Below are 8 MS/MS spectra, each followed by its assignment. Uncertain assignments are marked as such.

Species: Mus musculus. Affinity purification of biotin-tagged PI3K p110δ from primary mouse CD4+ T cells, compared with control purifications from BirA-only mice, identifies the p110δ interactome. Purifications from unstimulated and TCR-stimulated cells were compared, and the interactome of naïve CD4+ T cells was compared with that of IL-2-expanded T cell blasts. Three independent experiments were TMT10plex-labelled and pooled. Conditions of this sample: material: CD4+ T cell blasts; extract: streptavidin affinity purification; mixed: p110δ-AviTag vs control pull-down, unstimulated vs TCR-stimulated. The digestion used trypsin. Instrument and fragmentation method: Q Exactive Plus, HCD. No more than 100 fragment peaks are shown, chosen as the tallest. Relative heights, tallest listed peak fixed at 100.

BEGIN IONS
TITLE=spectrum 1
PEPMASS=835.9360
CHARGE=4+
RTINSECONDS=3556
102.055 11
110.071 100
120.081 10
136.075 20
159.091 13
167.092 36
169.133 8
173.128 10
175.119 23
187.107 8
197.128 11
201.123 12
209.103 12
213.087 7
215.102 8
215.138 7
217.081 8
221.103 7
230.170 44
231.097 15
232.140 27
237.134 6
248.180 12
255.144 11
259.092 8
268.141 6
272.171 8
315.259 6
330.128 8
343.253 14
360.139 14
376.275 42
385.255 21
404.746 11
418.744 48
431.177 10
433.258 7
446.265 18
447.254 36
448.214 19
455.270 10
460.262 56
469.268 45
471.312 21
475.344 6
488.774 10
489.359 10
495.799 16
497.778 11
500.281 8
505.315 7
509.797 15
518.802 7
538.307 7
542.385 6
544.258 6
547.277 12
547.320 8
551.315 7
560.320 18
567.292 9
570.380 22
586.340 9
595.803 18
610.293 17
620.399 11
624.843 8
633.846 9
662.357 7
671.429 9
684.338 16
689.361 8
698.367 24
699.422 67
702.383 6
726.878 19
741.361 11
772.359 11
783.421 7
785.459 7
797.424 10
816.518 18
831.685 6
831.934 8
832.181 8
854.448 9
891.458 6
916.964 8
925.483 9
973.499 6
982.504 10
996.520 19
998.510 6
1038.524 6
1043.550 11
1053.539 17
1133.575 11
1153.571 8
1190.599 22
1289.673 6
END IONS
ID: (+229.16)-LQVEHTVTEEITDVDLVH(+57.02)AQIHVSEGR
P(correct): 55%
Alternatives: (+229.16)-LQVEHTVTEEITDVDLVHAQIH(+57.02)VSEGR 15%
Peak labels (top candidate): 102.055 immonium E, 110.071 immonium H, 173.128 TV-CO internal, 175.119 y1, 187.107 VS internal, 197.128 IT-H2O internal, 201.123 TV internal, 213.087 TE-H2O internal, 215.102 DV internal, 215.138 IT internal, 217.081 TD internal, 230.170 tag ion, 231.097 TE internal, 232.140 y2, 237.134 HV internal, 259.092 EE internal, 315.259 a1, 330.128 DVD internal, 343.253 b1, 360.139 TEE internal, 418.744 b5²⁺, 431.177 TDVD internal, 448.214 y4, 460.262 b6-H2O²⁺, 469.268 b6²⁺, 471.312 b2, 509.797 b7-H2O²⁺, 518.802 b7²⁺, 542.385 a3, 547.277 y5, 560.320 b8-H2O²⁺, 570.380 b3, 595.803 y10²⁺, 624.843 b9-H2O²⁺, 633.846 b9²⁺, 671.429 a4, 684.338 y6, 689.361 b10-H2O²⁺, 698.367 b10²⁺, 699.422 b4, 797.424 y7, 831.685 precursor-NH3⁴⁺, 831.934 precursor-NH3⁴⁺ isotope, 832.181 precursor-NH3⁴⁺ 2nd isotope, 916.964 y16²⁺, 925.483 y8, 973.499 y17²⁺, 996.520 y9, 1190.599 y10, 1289.673 y11

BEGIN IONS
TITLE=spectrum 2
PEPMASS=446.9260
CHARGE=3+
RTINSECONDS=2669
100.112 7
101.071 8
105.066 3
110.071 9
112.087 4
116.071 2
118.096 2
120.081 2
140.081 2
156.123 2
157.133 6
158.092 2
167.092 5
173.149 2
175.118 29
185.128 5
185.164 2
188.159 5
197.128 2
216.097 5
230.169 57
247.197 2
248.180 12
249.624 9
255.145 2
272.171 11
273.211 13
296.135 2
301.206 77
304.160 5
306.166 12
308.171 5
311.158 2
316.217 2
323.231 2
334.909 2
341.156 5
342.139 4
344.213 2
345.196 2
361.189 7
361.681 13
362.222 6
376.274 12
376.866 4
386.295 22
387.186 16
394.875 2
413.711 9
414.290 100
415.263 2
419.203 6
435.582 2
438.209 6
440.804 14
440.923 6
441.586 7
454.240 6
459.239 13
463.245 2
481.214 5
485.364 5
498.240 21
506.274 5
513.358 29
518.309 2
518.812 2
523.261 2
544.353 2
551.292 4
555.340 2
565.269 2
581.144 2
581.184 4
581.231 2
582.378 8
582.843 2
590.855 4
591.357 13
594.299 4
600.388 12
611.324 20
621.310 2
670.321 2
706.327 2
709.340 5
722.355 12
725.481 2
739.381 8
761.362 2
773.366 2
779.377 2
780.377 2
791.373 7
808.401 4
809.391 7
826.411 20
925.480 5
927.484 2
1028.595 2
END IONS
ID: (+229.16)-ALVSQLH(+57.02)ER
P(correct): 75%
Peak labels: 101.071 immonium Q, 110.071 immonium H, 112.087 immonium R-NH3, 158.092 y1-NH3, 175.118 y1, 216.097 SQ internal, 230.169 tag ion, 249.624 y3²⁺, 273.211 a1, 301.206 b1, 304.160 y2, 306.166 y4²⁺, 308.171 LH(+57.02) internal, 361.189 y5-H2O²⁺, 361.681 y5-NH3²⁺, 386.295 a2, 413.711 y6²⁺, 414.290 b2, 440.923 precursor-H2O³⁺, 454.240 y7-H2O²⁺, 463.245 y7²⁺, 481.214 y3-NH3, 485.364 a3, 498.240 y3, 513.358 b3, 518.309 b7²⁺, 518.812 b7²⁺ isotope, 523.261 SQLH(+57.02) internal, 565.269 QLH(+57.02)E internal, 582.378 b4-H2O, 594.299 y4-NH3, 600.388 b4, 611.324 y4, 722.355 y5-NH3, 739.381 y5, 808.401 y6-H2O, 809.391 y6-NH3, 826.411 y6, 925.480 y7

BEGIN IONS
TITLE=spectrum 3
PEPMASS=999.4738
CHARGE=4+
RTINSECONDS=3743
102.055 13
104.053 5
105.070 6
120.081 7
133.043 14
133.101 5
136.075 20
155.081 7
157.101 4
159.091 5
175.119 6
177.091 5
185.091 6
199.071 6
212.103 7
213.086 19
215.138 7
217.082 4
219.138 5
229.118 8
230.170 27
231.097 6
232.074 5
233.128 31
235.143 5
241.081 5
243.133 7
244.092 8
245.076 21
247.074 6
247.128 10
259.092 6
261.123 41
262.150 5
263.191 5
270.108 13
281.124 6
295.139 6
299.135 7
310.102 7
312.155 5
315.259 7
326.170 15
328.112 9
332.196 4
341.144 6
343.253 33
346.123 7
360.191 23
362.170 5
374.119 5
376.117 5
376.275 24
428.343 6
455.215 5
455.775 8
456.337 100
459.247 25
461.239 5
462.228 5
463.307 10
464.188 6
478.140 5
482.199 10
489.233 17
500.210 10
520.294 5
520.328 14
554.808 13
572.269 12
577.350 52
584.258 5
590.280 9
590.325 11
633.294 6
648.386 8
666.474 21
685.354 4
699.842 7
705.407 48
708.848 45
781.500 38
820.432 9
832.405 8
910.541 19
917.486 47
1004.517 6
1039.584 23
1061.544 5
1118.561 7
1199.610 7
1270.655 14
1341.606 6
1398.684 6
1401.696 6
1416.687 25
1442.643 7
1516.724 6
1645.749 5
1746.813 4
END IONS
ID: (+229.16)-LIPLDEEC(+57.02)AMDETPYVETLEPGGSGGSPDGAGGSK(+229.16) isolated at M+1
P(correct): 99%
Peak labels: 102.055 immonium E, 104.053 immonium M, 133.043 immonium C(cam), 136.075 immonium Y, 155.081 PG internal, 185.091 SP internal, 212.103 PGG internal, 213.086 PD internal, 215.138 TL internal, 217.082 DE-CO internal, 229.118 LD internal, 230.170 tag ion, 231.097 ET internal, 232.074 C(+57.02)A internal, 233.128 PY-CO internal, 241.081 EE-H2O internal, 243.133 LE internal, 244.092 DGA internal, 245.076 DE internal, 247.074 MD internal, 259.092 EE internal, 261.123 PY internal, 270.108 PDG internal, 299.135 PGGS internal, 315.259 a1, 326.170 PLD internal, 328.112 DET-H2O internal, 341.144 EPGG internal, 343.253 b1, 346.123 DET internal, 360.191 PYV internal, 362.170 TPY internal, 374.119 DEE internal, 376.117 MDE internal, 376.275 y1, 428.343 a2, 455.215 PLDE internal, 456.337 b2, 459.247 y8²⁺, 461.239 TPYV internal, 463.307 y2, 478.140 C(+57.02)AMD internal, 489.233 PYVE internal, 520.328 y3, 577.350 y4, 584.258 PLDEE internal, 590.280 PYVET internal, 648.386 y5, 666.474 b4, 699.842 y15-H2O²⁺, 705.407 y6, 708.848 y15²⁺, 781.500 b5, 820.432 y7, 910.541 b6, 917.486 y8, 1004.517 y9, 1039.584 b7, 1061.544 y10, 1118.561 y11, 1199.610 b8, 1270.655 b9, 1398.684 y15-H2O, 1401.696 b10, 1416.687 y15, 1516.724 b11, 1645.749 b12, 1746.813 b13

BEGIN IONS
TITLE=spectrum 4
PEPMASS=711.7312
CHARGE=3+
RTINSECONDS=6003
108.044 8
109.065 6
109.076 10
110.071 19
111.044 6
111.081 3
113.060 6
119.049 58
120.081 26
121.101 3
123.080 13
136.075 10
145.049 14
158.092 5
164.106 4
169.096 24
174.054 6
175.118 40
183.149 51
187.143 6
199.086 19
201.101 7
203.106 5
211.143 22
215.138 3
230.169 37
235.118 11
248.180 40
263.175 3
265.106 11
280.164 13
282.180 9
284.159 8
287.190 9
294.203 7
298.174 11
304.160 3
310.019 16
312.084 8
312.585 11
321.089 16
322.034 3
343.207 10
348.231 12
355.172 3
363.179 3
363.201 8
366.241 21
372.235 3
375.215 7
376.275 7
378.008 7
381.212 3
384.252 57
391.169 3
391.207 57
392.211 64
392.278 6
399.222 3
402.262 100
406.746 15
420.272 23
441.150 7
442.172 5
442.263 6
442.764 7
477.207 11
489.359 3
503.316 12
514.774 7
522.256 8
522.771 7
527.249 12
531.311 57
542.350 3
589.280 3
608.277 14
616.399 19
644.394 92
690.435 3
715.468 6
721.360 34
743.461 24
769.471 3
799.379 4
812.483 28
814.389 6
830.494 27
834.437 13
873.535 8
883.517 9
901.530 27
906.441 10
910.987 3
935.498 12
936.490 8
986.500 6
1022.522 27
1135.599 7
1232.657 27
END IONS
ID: (+229.16)-GPFLVSAPLSTIINW(+3.99)ER
P(correct): 90%
Peak labels: 120.081 immonium F, 158.092 y1-NH3, 175.118 y1, 230.169 tag ion, 280.164 PLS-H2O internal, 282.180 APL internal, 287.190 b1, 298.174 PLS internal, 304.160 y2, 399.222 PLST internal, 442.263 TIIN internal, 477.207 y3-NH3, 503.316 a3, 531.311 b3, 608.277 y4, 616.399 a4, 644.394 b4, 715.468 a5, 721.360 y5, 743.461 b5, 812.483 b6-H2O, 830.494 b6, 834.437 y6, 873.535 a7, 883.517 b7-H2O, 901.530 b7, 935.498 y7, 1022.522 y8, 1135.599 y9, 1232.657 y10

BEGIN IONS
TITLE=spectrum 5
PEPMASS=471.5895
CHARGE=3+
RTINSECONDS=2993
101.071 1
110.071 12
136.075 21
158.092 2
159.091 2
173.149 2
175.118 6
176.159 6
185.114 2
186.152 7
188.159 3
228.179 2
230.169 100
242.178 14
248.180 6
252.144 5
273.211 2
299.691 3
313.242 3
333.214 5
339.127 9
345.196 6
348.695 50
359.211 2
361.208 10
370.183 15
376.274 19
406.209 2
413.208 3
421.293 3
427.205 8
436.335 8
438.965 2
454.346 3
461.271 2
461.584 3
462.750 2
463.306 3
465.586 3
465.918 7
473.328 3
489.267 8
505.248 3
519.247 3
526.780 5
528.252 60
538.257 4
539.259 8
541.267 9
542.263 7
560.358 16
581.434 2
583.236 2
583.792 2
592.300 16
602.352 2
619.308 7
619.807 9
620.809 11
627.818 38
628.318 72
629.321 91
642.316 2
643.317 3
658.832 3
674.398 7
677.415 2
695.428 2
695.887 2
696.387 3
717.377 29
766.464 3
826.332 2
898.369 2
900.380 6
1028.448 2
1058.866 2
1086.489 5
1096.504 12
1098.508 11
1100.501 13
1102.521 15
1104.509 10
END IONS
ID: none found

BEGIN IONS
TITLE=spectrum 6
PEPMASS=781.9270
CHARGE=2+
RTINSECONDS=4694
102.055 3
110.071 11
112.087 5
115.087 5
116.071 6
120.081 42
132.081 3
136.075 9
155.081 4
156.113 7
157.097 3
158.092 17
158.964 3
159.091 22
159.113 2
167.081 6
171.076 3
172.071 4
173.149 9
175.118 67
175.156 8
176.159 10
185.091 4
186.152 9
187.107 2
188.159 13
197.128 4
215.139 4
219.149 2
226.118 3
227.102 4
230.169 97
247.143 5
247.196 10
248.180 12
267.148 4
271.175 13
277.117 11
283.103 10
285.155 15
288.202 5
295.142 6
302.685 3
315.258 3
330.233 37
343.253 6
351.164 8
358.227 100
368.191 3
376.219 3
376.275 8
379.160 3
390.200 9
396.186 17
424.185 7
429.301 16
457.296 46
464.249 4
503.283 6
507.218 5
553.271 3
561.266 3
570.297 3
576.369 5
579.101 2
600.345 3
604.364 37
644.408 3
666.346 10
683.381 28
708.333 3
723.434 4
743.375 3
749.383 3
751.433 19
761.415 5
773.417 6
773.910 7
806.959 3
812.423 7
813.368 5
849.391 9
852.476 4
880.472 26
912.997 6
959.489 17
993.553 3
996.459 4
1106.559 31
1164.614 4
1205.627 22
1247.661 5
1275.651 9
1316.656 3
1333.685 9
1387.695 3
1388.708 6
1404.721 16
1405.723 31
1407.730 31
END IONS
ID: (+229.16)-QVFFELNGQ(-17.03)LR
P(correct): 55%
Alternatives: (+229.16)-QVFFELN(-17.03)GQLR 20%
Peak labels (top candidate): 102.055 immonium E, 112.087 immonium R-NH3, 120.081 immonium F, 158.092 y1-NH3, 172.071 NG internal, 175.118 y1, 219.149 VF-CO internal, 230.169 tag ion, 247.143 VF internal, 267.148 FF-CO internal, 271.175 y2-NH3, 277.117 FE internal, 283.103 NGQ(-17.03) internal, 285.155 LNG internal, 288.202 y2, 295.142 FF internal, 330.233 a1, 358.227 b1, 390.200 FEL internal, 396.186 LNGQ(-17.03) internal, 424.185 FFE internal, 429.301 a2, 457.296 b2, 553.271 y5-NH3, 570.297 y5, 576.369 a3, 604.364 b3, 683.381 y6, 723.434 a4, 751.433 b4, 773.417 precursor-NH3²⁺, 812.423 y7, 852.476 a5, 880.472 b5, 959.489 y8, 993.553 b6, 1106.559 y9, 1164.614 b8, 1205.627 y10, 1247.661 a9, 1275.651 b9

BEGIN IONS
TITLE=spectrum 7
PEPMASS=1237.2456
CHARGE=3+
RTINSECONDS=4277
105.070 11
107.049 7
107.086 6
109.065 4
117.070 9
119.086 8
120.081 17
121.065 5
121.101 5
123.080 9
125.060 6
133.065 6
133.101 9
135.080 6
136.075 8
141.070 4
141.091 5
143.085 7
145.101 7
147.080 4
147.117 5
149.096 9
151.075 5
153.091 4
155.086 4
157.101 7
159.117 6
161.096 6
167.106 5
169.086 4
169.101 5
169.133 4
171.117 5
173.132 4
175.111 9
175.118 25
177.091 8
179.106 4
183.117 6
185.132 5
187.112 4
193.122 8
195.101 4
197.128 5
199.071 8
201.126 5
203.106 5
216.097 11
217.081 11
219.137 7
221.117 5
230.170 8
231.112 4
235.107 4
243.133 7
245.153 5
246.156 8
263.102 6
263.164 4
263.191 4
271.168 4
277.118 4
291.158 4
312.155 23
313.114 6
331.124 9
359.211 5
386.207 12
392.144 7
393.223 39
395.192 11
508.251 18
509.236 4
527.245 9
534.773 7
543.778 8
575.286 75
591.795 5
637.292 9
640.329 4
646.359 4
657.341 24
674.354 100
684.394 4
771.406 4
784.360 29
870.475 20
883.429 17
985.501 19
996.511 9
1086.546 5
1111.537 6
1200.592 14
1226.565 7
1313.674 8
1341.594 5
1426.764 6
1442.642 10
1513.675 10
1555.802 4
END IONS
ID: (+229.16)-ETDVPVDTNLIEFDTNYATDDDIVFEDFAR isolated at M+1
P(correct): 95%
Peak labels: 120.081 immonium F, 136.075 immonium Y, 169.133 VP-CO internal, 175.118 y1, 197.128 VP internal, 199.071 TD-H2O internal, 216.097 TN internal, 217.081 TD internal, 230.170 tag ion, 235.107 YA internal, 243.133 IE internal, 246.156 y2, 263.102 FD internal, 277.118 EF internal, 312.155 DVP internal, 313.114 DTN-H2O internal, 331.124 DTN internal, 359.211 b1, 392.144 EFD internal, 393.223 y3, 508.251 y4, 527.245 PVDTN internal, 575.286 b3, 637.292 y5, 640.329 PVDTNL internal, 646.359 a4, 674.354 b4, 771.406 b5, 784.360 y6, 870.475 b6, 883.429 y7, 985.501 b7, 996.511 y8, 1086.546 b8, 1111.537 y9, 1200.592 b9, 1226.565 y10, 1313.674 b10, 1341.594 y11, 1426.764 b11, 1442.642 y12, 1513.675 y13, 1555.802 b12

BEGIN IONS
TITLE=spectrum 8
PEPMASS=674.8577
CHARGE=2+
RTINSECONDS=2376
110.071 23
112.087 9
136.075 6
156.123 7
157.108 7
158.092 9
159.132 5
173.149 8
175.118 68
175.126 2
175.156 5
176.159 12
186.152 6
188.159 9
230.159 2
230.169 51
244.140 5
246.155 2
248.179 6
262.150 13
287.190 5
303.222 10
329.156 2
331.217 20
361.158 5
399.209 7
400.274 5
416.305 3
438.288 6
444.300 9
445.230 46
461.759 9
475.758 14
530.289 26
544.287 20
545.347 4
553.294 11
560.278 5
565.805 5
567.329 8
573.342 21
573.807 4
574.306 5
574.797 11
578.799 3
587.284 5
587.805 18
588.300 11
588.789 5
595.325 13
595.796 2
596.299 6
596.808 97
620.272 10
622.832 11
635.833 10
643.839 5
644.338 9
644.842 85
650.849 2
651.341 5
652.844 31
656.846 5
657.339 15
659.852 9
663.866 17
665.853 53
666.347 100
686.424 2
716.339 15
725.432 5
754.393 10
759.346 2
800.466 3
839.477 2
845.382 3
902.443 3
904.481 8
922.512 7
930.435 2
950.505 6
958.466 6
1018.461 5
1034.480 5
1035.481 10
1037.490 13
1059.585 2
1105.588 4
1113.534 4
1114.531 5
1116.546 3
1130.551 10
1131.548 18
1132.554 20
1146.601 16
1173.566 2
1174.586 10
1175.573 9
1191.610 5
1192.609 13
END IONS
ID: (+229.16)-TLELNQHSR and a sodium ion in place of a proton (+21.982 Da), position not fixed by the fragments
P(correct): 90%
Peak labels: 110.071 immonium H, 112.087 immonium R-NH3, 157.108 y1-H2O, 158.092 y1-NH3, 175.118 y1, 230.169 tag ion, 244.140 y2-H2O, 262.150 y2, 303.222 a1, 331.217 b1, 399.209 y3, 416.305 a2, 444.300 b2, 544.287 b7²⁺, 567.329 a3, 578.799 b8-H2O²⁺, 587.805 b8²⁺, 595.325 b3, 665.853 precursor-H2O²⁺, 666.347 precursor-NH3²⁺, 754.393 y6, 922.512 a6, 950.505 b6